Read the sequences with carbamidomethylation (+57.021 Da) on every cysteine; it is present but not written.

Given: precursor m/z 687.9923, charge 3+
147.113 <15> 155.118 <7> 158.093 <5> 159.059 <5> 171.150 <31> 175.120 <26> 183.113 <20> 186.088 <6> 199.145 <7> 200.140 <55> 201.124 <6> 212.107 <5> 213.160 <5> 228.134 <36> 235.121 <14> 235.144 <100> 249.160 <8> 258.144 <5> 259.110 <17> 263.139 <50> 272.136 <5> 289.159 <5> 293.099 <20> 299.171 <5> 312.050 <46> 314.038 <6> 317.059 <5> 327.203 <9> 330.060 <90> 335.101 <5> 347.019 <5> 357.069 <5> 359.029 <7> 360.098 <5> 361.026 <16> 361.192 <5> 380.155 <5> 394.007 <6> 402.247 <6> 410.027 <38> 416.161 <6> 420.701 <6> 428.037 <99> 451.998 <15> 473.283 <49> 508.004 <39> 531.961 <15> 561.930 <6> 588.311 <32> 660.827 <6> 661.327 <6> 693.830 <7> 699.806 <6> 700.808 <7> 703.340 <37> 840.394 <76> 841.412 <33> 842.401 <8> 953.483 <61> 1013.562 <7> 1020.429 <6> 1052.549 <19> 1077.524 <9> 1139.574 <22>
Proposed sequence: VYLNADSCSVIHDDALNR
Confidence: 99%
PTMs: only the fixed ones; Elemental formula: C86H136N26O31S; Matched intensity: 40%; Backbone bonds with an ion: 12 of 17; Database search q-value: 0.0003
Annotated peaks:
147.113 <15> [n/a] 155.118 <7> [n/a] 158.093 <5> [y1-NH3] 159.059 <5> [n/a] 171.150 <31> [n/a] 175.120 <26> [y1] 183.113 <20> [n/a] 186.088 <6> [n/a] 199.145 <7> [n/a] 200.140 <55> [n/a] 201.124 <6> [n/a] 212.107 <5> [n/a] 213.160 <5> [n/a] 228.134 <36> [n/a] 235.121 <14> [n/a] 235.144 <100> [a2] 249.160 <8> [n/a] 258.144 <5> [n/a] 259.110 <17> [n/a] 263.139 <50> [b2] 272.136 <5> [y2-NH3] 289.159 <5> [y2] 293.099 <20> [n/a] 299.171 <5> [int. LNA] 312.050 <46> [n/a] 314.038 <6> [n/a] 317.059 <5> [n/a] 327.203 <9> [n/a] 330.060 <90> [n/a] 335.101 <5> [int. SCS] 347.019 <5> [n/a] 357.069 <5> [n/a] 359.029 <7> [n/a] 360.098 <5> [n/a] 361.026 <16> [n/a] 361.192 <5> [n/a] 380.155 <5> [n/a] 394.007 <6> [n/a] 402.247 <6> [y3] 410.027 <38> [n/a] 416.161 <6> [n/a] 420.701 <6> [y7++] 428.037 <99> [n/a] 451.998 <15> [n/a] 473.283 <49> [y4] 508.004 <39> [n/a] 531.961 <15> [n/a] 561.930 <6> [n/a] 588.311 <32> [y5] 660.827 <6> [n/a] 661.327 <6> [n/a] 693.830 <7> [y12++] 699.806 <6> [n/a] 700.808 <7> [n/a] 703.340 <37> [y6] 840.394 <76> [y7] 841.412 <33> [n/a] 842.401 <8> [n/a] 953.483 <61> [y8] 1013.562 <7> [n/a] 1020.429 <6> [n/a] 1052.549 <19> [y9] 1077.524 <9> [n/a] 1139.574 <22> [y10]

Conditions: Sample organism: Klebsiella pneumoniae. Experimental condition: extract: phosphopeptide enrichment. Enzyme: trypsin. MS instrument: TripleTOF 5600.